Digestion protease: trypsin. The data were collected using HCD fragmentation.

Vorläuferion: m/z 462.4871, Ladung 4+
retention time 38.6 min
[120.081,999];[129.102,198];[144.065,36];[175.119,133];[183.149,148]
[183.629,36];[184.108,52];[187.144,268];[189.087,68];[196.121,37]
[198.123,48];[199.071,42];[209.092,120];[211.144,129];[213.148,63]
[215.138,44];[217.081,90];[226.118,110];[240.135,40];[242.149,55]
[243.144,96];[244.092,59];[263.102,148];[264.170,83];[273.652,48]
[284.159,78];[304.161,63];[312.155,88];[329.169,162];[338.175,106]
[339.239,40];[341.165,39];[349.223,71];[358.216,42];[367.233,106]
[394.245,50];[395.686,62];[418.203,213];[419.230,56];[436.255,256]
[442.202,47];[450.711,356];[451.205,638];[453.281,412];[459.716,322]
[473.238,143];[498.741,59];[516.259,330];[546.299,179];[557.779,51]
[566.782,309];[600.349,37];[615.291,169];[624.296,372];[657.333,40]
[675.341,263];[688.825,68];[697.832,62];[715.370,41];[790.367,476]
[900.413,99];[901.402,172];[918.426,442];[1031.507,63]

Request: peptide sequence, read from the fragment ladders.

Neutral precursor mass: 1845.919 Da, from m/z 462.4871 at charge 4+.

Stepping through the y ions from the C-terminus, beginning from water plus a proton (19.018):
y1 175.119: +156.101 = R
y2 304.161: +129.042 = E
y3 418.203: +114.042 = N
y4 546.299: +128.096 = K
y5 675.341: +129.042 = E
y6 790.367: +115.026 = D
y7 918.426: +128.059 = Q
y8 1031.507: +113.081 = L/I
From the last y ion up to MH+: 815.42 = an unread stretch

Series: b; read from: N-terminus; start: a proton (1.007):
b2 243.144: +242.137 = a gap that could be E + L/I, or K + N
b4 453.281: +210.137 = a gap that could be L/I + P
b5 600.349: +147.068 = F
b6 715.370: +115.021 = D

From b 715.370, y 1031.507 and the neutral mass: 101.06 = T

That gives {242.137}{210.137}FDTLQDEKNER; these steps do not settle the rest. Each L may be isoleucine.

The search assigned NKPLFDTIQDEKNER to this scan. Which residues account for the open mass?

- NK: calculated 242.138, observed 242.137
- PL: calculated 210.137, observed 210.137
Total: 1845.922 Da calculated, 1845.919 Da from the precursor.

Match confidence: 99%
Identified fragments: [(120.081, "immonium F"), (175.119, "y1"), (183.149, "internal-PL-CO"), (187.144, "internal-TI-CO"), (189.087, "internal-DT-CO"), (199.071, "internal-DT-H2O"), (211.144, "internal-PL"), (215.138, "internal-TI"), (217.081, "internal-DT"), (226.118, "b2-NH3"), (242.149, "internal-IQ"), (243.144, "b2"), (244.092, "internal-QD"), (263.102, "internal-FD"), (273.652, "y4++"), (304.161, "y2"), (329.169, "y5-H2O++"), (338.175, "y5++"), (339.239, "internal-KPL"), (395.686, "y6++"), (418.203, "y3"), (436.255, "b4-NH3"), (450.711, "y7-H2O++"), (451.205, "y7-NH3++"), (453.281, "b4"), (459.716, "y7++"), (473.238, "internal-PLFD"), (516.259, "y8++"), (546.299, "y4"), (557.779, "y9-H2O++"), (566.782, "y9++"), (600.349, "b5"), (615.291, "y10-H2O++"), (624.296, "y10++"), (657.333, "y5-H2O"), (675.341, "y5"), (688.825, "y11-H2O++"), (697.832, "y11++"), (715.370, "b6"), (790.367, "y6"), (900.413, "y7-H2O"), (901.402, "y7-NH3"), (918.426, "y7"), (1031.507, "y8")]